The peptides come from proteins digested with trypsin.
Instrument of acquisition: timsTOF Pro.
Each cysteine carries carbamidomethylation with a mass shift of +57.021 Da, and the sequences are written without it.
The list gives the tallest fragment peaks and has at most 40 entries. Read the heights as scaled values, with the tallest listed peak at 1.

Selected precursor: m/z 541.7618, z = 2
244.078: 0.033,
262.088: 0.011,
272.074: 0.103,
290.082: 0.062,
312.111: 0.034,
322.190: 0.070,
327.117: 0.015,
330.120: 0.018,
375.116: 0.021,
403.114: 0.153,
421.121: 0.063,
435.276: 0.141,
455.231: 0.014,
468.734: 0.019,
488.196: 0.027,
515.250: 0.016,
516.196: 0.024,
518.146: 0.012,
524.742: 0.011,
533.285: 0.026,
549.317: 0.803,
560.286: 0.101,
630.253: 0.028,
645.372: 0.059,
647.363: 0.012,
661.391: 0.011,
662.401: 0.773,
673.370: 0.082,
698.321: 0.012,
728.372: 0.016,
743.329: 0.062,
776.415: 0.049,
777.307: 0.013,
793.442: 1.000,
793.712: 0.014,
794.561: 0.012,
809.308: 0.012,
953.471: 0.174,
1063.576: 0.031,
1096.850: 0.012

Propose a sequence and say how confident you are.
ECMINIFR (confidence 0.99)

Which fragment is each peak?
793.44,y6+
549.32,y4+
662.40,y5+
953.47,y7+
403.11,b3-H2O+
435.28,y3+
272.07,b2-H2O+
322.19,y2+
421.12,b3+
743.33,b6-H2O+
290.08,b2+
645.37,y5-NH3+
776.42,y6-NH3+
516.20,b4-H2O+
262.09,a2+

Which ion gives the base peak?
The peak at m/z 793.442 belongs to y6+, i.e. the last 6 residues (MINIFR), charge 1+.

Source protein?
inositol-3-phosphate synthase (AM588_10007523, A0A0W8DP96), residues 485 to 492 (shared; other genes: 2).

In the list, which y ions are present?
y2, y3, y4, y5, y6 and y7.

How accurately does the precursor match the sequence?
The calculated m/z comes out at 541.7597, for an error of +3.9 ppm.